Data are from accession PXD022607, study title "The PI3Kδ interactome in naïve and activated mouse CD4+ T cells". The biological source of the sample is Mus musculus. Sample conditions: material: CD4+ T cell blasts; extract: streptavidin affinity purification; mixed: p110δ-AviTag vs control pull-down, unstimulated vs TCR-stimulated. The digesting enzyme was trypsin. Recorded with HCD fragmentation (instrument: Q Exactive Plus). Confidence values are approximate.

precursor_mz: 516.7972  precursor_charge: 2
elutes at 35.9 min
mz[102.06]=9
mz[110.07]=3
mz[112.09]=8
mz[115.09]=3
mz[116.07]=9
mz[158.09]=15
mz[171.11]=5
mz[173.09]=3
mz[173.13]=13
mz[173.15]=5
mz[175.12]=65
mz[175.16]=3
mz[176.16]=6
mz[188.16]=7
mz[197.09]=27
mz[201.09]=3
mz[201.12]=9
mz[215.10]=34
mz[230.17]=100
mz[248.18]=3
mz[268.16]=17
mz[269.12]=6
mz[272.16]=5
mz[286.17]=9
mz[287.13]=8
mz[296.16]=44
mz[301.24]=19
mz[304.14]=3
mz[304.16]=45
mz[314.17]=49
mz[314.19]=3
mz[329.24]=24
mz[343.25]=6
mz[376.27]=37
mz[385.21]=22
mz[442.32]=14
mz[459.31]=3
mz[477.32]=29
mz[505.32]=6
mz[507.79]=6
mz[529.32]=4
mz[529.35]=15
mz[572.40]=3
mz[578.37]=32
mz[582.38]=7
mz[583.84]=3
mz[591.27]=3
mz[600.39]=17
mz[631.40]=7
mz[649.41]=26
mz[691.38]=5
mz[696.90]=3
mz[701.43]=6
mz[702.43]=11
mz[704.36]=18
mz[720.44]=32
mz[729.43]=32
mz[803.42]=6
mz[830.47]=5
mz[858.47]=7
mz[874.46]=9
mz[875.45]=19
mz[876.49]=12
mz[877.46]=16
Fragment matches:
175.12,y1 +R
304.16,y2 +E
591.27,y5 +SAE
704.36,y6 +L
329.24,b1 +[TMT6plex]-V
442.32,b2 +L
529.35,b3 +S
600.39,b4 +A
729.43,b5 +E
858.47,b6 +E
158.09,y1-NH3
287.13,y2-NH3
582.38,b4-H2O
301.24,a1
572.40,a4
701.43,a5
830.47,a6
507.79,p-H2O(2+)
272.16,internal LSA
102.06,immonium E
112.09,immonium R-NH3
230.17,tag ion
Proposed peptides: {"[TMT6plex]-VLSAEER": "99%"}
PTMs: a TMT 6/10/11-plex tag on the N-terminus
Chemical formula: C41[13C]4H78N11[15N]O15
Calculated monoisotopic mass: 1031.5814 Da
Bonds covered: 6 of 6
Source protein: WD repeat and HMG-box DNA-binding protein 1 (Wdhd1, P59328)
Residues: 1045-1051
Observed mass: 1031.580 Da
Residues whose order the peaks leave open: none